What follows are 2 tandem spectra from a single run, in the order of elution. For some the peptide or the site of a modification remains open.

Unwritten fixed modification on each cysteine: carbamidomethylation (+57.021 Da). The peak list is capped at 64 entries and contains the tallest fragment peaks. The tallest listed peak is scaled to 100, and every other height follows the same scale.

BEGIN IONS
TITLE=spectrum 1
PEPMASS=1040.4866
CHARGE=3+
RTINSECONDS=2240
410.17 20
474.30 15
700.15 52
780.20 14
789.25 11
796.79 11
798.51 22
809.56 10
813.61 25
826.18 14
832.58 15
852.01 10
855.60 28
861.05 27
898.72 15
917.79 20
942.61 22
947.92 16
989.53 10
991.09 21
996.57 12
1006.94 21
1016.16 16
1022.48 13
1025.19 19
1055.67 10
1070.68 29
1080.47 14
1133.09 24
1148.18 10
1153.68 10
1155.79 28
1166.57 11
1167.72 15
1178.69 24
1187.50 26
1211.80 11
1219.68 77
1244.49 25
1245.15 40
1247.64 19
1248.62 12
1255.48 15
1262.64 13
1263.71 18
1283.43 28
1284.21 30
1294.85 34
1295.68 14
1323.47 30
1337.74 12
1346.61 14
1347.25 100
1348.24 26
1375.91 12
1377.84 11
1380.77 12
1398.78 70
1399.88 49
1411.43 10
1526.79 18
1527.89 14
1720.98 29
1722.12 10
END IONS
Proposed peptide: none found

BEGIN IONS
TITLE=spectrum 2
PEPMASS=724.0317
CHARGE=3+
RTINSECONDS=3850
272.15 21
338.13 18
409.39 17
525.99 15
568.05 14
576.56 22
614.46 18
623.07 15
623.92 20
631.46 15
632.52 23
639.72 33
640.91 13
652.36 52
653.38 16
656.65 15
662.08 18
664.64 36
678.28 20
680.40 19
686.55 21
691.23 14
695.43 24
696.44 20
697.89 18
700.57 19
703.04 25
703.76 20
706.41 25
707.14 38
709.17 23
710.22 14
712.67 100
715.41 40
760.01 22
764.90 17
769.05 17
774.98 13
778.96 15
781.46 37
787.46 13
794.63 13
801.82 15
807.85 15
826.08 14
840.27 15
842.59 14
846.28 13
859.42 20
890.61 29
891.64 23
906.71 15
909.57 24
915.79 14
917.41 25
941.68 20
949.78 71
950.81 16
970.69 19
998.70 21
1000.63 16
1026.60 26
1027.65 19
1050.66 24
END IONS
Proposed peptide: AVGLISHVLEQNQEGDAAYR
Match confidence: fairly confident
Also possible: n/a
Precursor error: -3.8 ppm | Species: Mus musculus
Ions assigned: y6 = 652.36; y7 = 781.46; b9 = 890.61; b13 2+ = 695.43; y8 = 909.57; y10 2+ = 576.56; b14 2+ = 760.01; b19 2+ = 998.70; y2 = 338.13; y3 = 409.39; y18 2+ = 1000.63; y6 iso1 = 653.38; b12 2+ = 631.46; y16 2+ = 915.79; b16 2+ = 846.28

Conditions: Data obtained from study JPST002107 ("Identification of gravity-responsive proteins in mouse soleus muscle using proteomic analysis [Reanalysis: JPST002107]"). organism=Mus musculus. The digesting enzyme was trypsin. MS/MS on LTQ Orbitrap Elite, fragmentation by CID. Fragment tolerance: 0.5 m/z.